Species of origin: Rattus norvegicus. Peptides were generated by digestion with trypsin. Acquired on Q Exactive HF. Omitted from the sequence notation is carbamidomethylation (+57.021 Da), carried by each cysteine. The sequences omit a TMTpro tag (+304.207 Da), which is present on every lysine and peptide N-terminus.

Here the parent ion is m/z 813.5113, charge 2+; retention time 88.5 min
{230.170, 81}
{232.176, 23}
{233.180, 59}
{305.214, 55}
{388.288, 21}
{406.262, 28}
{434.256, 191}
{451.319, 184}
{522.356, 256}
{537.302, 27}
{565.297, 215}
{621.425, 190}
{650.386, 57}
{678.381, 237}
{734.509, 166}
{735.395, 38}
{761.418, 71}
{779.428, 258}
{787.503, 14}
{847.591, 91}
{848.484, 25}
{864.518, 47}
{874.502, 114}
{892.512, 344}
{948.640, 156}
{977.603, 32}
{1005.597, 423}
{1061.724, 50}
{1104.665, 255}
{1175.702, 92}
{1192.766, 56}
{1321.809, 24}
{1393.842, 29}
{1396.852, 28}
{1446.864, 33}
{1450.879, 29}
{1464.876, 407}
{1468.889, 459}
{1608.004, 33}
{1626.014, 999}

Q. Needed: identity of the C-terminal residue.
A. That is lysine (K).

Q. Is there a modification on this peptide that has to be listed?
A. The answer is no.

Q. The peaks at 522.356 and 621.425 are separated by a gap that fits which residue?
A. A difference of 99.069 is observed; it matches valine (V), residue mass 99.068.

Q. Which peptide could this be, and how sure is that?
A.
#1 EMITLLVAK - 0.99

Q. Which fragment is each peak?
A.
ion	m/z
tag ion	305.214
a(1)	406.262
b(1)	434.256
y(1)	451.319
y(2)	522.356
a(2)	537.302
b(2)	565.297
y(3)	621.425
a(3)	650.386
b(3)	678.381
y(4)	734.509
b(4)-H2O	761.418
b(4)	779.428
y(5)	847.591
a(5)	864.518
b(5)-H2O	874.502
b(5)	892.512
y(6)	948.640
a(6)	977.603
b(6)	1005.597
y(7)	1061.724
b(7)	1104.665
b(8)	1175.702
y(8)	1192.766
precursor	1626.014

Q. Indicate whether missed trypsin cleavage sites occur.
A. Missed sites: 0.

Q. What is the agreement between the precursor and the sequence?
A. The theoretical value, m/z 813.5114, yields a relative error of -0.2 ppm.